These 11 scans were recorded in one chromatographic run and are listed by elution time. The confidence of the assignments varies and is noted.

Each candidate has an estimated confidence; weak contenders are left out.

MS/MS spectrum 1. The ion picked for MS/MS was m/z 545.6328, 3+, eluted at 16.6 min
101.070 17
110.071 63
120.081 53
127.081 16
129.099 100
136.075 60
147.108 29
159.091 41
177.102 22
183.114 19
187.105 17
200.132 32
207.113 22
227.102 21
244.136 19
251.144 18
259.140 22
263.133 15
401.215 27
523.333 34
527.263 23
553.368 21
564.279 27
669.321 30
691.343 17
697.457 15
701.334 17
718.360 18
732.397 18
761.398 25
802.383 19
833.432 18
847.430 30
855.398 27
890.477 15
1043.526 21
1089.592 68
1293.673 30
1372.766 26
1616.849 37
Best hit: QVLHILQTHYPER picked at isotope +1 0.99
Bond coverage: 6 of 12
Identified fragments:
H immonium	110.071
Y immonium	136.075
y10	1293.673
y4	564.279
y3	401.215
y8	1043.526
y6	802.383
a1	101.070
y5	701.334

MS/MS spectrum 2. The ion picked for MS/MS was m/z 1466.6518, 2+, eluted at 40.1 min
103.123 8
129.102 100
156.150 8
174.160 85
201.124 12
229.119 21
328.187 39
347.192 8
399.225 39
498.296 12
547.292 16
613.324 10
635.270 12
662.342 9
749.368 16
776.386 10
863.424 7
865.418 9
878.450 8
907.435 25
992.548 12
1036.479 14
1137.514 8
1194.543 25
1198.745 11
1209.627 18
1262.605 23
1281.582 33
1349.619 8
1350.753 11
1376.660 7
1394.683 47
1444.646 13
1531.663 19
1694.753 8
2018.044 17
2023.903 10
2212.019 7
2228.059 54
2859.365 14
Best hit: DLVAVDYSTGSEYSYSGTEGTSDSIEAK picked at isotope +1 0.99
Bond coverage: 18 of 27
Identified fragments:
y1-H2O	129.102
b4	399.225
b3	328.187
y13	1281.582
y9	907.435
y12	1194.543
b2	229.119
y15	1531.663
y7	749.368
y10	1036.479
y14	1444.646
b5	498.296
a2	201.124
b7	776.386
b6	613.324
y6	662.342
y3	347.192
y11	1137.514
y16	1694.753
b8	863.424

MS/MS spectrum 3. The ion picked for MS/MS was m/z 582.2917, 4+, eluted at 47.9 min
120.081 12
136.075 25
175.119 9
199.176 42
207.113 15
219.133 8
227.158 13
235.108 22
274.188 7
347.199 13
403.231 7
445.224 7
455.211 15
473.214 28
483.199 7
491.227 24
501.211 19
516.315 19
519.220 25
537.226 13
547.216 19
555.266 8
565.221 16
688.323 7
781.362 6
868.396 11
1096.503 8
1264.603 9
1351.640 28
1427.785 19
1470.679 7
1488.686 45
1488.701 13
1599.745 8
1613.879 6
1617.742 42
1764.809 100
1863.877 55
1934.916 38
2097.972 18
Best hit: IIYAVFEHSFWSRPEDTAR picked at isotope +2 0.99
Bond coverage: 10 of 18
Identified fragments:
y14	1764.809
y15	1863.877
y13	1617.742
y16	1934.916
y11	1351.640
Y immonium	136.075
int. YA	235.108
int. FEHS	501.211
y17	2097.972
int. YA-CO	207.113
y12	1488.701
F immonium	120.081
y1	175.119
y10	1264.603
y13-H2O	1599.745
y6	688.323
y12-H2O	1470.679

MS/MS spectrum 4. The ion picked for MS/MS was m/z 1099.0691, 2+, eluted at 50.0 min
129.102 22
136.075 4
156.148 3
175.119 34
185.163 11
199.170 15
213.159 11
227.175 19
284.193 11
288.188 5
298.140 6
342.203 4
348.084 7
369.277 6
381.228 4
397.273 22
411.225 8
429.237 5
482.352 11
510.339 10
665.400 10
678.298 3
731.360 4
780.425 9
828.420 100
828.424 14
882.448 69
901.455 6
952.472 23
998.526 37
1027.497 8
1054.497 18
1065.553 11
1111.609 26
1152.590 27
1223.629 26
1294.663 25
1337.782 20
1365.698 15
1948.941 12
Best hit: LVESVTSNAAASLGDDTYLIR picked at isotope +2 0.99
Bond coverage: 12 of 20
Identified fragments:
y1	175.119
y10	1152.590
y11	1223.629
y12	1294.663
y8	952.472
y13	1365.698
y9	1065.553
b2	213.159
a2	185.163
y5	665.400
y6	780.425
b4-H2O	411.225
b9	901.455
b4	429.237
Y immonium	136.075
b3	342.203

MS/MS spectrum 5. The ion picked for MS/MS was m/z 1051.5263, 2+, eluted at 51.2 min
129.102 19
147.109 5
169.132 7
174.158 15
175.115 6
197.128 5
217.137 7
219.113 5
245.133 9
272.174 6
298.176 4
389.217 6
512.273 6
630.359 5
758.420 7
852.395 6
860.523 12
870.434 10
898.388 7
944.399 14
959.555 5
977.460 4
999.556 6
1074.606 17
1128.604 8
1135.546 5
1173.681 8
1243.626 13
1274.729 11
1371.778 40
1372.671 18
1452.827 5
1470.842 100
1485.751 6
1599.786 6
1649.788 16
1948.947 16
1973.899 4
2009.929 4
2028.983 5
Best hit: IMVGTN[Deamidated]LEDEQLQQIVDR 0.55 or IMVGTNLEDEQLQQIVDR picked at isotope +1 0.30
The 1 Da shift has two readings: isotope or deamidation.
Identified fragments (first sequence):
y11	1372.671
y10	1243.626
b2	245.133
y9	1128.604
y6	758.420
a2	217.137
y3	389.217
y12	1485.751
y8	999.556
y5	630.359

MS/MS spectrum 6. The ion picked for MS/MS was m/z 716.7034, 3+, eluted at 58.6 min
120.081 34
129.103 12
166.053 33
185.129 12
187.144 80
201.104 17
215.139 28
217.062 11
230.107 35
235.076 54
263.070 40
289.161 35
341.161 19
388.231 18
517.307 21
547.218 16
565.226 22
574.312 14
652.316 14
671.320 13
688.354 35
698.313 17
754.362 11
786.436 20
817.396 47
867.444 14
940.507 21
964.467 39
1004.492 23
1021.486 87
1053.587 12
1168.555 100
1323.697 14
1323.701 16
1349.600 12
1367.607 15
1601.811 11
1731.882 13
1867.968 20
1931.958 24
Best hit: TLAEEGDVTLLHLTM[Oxidation]LSMR picked at isotope +2 0.45 or TLAEEGDVTLLHLTMLSM[Oxidation]R picked at isotope +2 0.30
The peaks do not settle the modification site.
Identified fragments (first sequence):
a2	187.144
b2	215.139
y17	1931.958
y8	1004.492
y8-CH4SO	940.507
y17-CH4SO	1867.968
y7	867.444
y15	1731.882
y9-CH4SO	1053.587
y6	754.362

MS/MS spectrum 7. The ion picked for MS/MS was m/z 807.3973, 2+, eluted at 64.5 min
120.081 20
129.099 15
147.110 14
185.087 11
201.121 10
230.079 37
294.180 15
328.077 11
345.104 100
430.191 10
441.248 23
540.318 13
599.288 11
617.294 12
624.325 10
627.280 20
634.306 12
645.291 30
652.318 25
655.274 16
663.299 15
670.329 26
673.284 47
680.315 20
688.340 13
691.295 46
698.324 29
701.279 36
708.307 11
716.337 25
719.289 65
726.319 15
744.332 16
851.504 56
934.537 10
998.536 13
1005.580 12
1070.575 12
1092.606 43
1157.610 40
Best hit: NN[Deamidated]DISAM[Oxidation]PTLVFFK 0.60 or N[Deamidated]NDISAM[Oxidation]PTLVFFK 0.40
The peaks do not settle the modification site.
Identified fragments (first sequence):
b3	345.104
y7	851.504
y10-CH4SO	1092.606
b2	230.079
y3	441.248
F immonium	120.081
y2	294.180
y1	147.110
y8	998.536
y4	540.318
y9-CH4SO	1005.580
b3-NH3	328.077
y8-CH4SO	934.537

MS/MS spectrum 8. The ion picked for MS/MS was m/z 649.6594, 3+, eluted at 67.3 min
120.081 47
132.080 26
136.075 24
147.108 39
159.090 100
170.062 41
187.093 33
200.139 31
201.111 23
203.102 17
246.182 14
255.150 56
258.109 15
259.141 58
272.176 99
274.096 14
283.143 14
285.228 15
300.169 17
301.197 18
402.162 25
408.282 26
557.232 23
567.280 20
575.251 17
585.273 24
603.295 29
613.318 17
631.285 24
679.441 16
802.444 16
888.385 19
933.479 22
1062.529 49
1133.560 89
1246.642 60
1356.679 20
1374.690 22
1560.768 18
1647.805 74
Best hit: WLSGEQLAEMYHE[Methyl]LVK 0.85
Bond coverage: 9 of 15
Identified fragments:
W immonium	159.090
a2	272.176
y9	1133.560
y14	1647.805
y10	1246.642
y8	1062.529
int. SGEQ	402.162
Y immonium	136.075
y7	933.479
y11	1374.690
y11-H2O	1356.679
y9++	567.280
y13	1560.768
b2	300.169
y6	802.444
int. EQ	258.109
y2	246.182

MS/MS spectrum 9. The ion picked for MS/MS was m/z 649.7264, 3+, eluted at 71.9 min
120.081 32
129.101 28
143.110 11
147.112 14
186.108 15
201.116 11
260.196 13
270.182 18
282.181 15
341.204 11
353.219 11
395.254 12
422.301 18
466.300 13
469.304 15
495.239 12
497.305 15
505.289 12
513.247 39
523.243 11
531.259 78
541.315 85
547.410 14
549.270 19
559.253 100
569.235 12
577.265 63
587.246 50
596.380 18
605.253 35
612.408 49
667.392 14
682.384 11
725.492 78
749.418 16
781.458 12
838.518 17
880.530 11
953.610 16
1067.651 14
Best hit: GVLK[Formyl]AVANVNDIIAPALIK 0.90
Bond coverage: 10 of 18
Identified fragments:
y7	725.492
y6	612.408
a2	129.101
b6	596.380
b3	270.182
y9	953.610
int. IAP	282.181
b5	497.305
y10	1067.651
y1	147.112
y13-H2O++	667.392
y2	260.196
b8	781.458
b9	880.530
int. IAPA	353.219

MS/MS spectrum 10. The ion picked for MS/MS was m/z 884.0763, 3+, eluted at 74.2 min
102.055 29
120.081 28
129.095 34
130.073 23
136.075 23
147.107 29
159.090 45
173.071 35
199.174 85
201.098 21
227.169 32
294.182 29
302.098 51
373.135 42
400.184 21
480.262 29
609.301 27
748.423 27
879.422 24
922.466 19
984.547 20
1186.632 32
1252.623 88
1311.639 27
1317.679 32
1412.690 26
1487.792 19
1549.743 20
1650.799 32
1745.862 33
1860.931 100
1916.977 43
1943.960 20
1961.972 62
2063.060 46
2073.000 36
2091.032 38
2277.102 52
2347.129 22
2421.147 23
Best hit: EGEAWETPLSHTFNAEQIEWFK picked at isotope +1 0.85
Bond coverage: 6 of 21
Identified fragments:
W immonium	159.090
y3	480.262
a1	102.055
y2	294.182
F immonium	120.081
y4	609.301
y10	1311.639
y11	1412.690
y12	1549.743

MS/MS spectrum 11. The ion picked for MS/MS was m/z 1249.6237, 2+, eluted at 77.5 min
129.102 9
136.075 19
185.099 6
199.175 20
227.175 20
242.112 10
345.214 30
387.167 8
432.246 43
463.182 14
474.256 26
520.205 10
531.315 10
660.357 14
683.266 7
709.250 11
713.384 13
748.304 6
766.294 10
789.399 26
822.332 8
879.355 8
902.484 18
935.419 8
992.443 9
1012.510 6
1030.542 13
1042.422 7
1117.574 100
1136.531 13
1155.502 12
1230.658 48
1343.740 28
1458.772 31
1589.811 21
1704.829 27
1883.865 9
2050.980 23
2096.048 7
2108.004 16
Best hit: unknown

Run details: Digested with trypsin.